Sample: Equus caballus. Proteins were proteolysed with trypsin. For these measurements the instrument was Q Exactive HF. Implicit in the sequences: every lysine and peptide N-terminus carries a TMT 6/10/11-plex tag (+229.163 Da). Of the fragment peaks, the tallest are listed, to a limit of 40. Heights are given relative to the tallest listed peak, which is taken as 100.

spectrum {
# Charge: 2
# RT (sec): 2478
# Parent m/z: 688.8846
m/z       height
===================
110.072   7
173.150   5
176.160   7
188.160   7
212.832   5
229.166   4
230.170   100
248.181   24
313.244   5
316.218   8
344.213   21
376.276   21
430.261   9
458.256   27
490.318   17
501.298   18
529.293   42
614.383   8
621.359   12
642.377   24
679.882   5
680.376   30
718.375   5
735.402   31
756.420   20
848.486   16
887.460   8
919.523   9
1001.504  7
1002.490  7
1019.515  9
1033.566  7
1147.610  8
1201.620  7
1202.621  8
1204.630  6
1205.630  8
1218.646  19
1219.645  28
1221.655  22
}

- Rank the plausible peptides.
  - NNAINMNK | 99%

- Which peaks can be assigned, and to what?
  376.276 (y1 +K), 490.318 (y2 +N), 621.359 (y3 +M), 735.402 (y4 +N), 848.486 (y5 +I), 919.523 (y6 +A), 1033.566 (y7 +N), 344.213 (b1 +N), 458.256 (b2 +N), 529.293 (b3 +A), 642.377 (b4 +I), 756.420 (b5 +N), 887.460 (b6 +M), 1001.504 (b7 +N), 718.375 (y4-NH3), 316.218 (a1), 430.261 (a2), 501.298 (a3), 614.383 (a4), 679.882 (p-H2O++), 680.376 (p-NH3++), 230.170 (tag ion), 1002.490 (b7 13C)

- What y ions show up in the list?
  y1, y2, y3, y4, y5, y6 and y7.

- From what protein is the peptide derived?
  Nebulin (NEB, F6U1P4), residues 3195 to 3202.

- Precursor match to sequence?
  Calc. m/z 688.8897, error -7.3 ppm.

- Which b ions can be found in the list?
  b1, b2, b3, b4, b5, b6 and b7.